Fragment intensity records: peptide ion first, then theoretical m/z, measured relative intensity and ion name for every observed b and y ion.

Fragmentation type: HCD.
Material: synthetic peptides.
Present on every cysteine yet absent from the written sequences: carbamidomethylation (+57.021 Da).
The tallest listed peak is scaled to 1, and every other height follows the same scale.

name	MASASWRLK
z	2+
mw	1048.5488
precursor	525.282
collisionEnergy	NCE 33
147.11: 0.050 [y1]
203.08: 0.400 [b2]
260.20: 0.030 [y2]
290.12: 0.150 [b3]
345.21: 0.060 [y5++]
361.15: 0.010 [b4]
380.73: 0.080 [y6++]
416.30: 0.060 [y3]
424.24: 0.340 [y7++]
459.76: 0.250 [y8++]
602.38: 0.160 [y4]
689.41: 0.480 [y5]
760.45: 0.290 [y6]
847.48: 1.000 [y7]
903.45: 0.020 [b8]
918.52: 0.430 [y8]

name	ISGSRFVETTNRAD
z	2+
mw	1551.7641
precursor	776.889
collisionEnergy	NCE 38
134.04: 0.110 [y1]
201.12: 0.200 [b2]
205.08: 0.110 [y2]
258.14: 0.050 [b3]
361.18: 0.090 [y3]
475.23: 0.150 [y4]
489.26: 0.050 [b9++]
501.28: 0.300 [b5]
576.27: 0.170 [y5]
596.80: 0.050 [b11++]
604.80: 0.070 [y10++]
648.35: 0.080 [b6]
674.85: 1.000 [b12++]
676.83: 0.120 [y12++]
677.32: 0.650 [y6]
710.37: 0.310 [b13++]
720.35: 0.110 [y13++]
747.41: 0.220 [b7]
806.36: 0.570 [y7]
876.46: 0.490 [b8]
905.43: 0.480 [y8]
977.51: 0.170 [b9]
1052.50: 0.630 [y9]
1078.55: 0.140 [b10]
1192.60: 0.250 [b11]

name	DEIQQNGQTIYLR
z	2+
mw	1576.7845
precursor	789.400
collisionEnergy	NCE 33
175.12: 0.690 [y1]
245.08: 1.000 [b2]
288.20: 0.250 [y2]
358.16: 0.170 [b3]
451.27: 0.510 [y3]
564.35: 0.100 [y4]
665.40: 0.320 [y5]
793.46: 0.100 [y6]
850.48: 0.540 [y7]
964.52: 0.610 [y8]
1092.58: 0.820 [y9]
1220.64: 0.380 [y10]

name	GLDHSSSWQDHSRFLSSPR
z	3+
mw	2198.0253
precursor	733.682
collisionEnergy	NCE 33
171.11: 0.060 [b2]
175.12: 0.040 [y1]
272.17: 0.030 [y2]
286.14: 0.010 [b3]
423.20: 0.130 [b4]
475.26: 0.030 [y8++]
510.23: 0.130 [b5]
543.79: 0.730 [y9++]
597.26: 0.030 [b6]
601.31: 0.050 [y10++]
684.29: 0.020 [b7]
706.39: 0.030 [y6]
758.38: 0.100 [y12++]
801.89: 0.180 [y13++]
845.41: 0.450 [y14++]
870.37: 0.010 [b8]
888.92: 1.000 [y15++]
957.45: 0.150 [y16++]
1014.97: 0.100 [y17++]
1086.58: 0.010 [y9]
1113.46: 0.060 [b10]

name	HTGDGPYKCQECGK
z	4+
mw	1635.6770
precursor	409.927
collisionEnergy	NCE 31
147.11: 0.160 [y1]
204.13: 0.350 [y2]
239.11: 0.400 [b2]
296.14: 0.230 [b3]
364.16: 0.780 [y3]
390.51: 0.460 [y9+++]
411.16: 0.610 [b4]
455.20: 0.470 [y7++]
468.18: 1.000 [b5]
493.21: 0.270 [y4]
508.72: 0.120 [b9++]
536.73: 0.790 [y8++]
585.26: 0.150 [y9++]
621.27: 0.120 [y5]
728.30: 0.040 [b7]
781.30: 0.750 [y6]
909.39: 0.140 [y7]
1072.46: 0.020 [y8]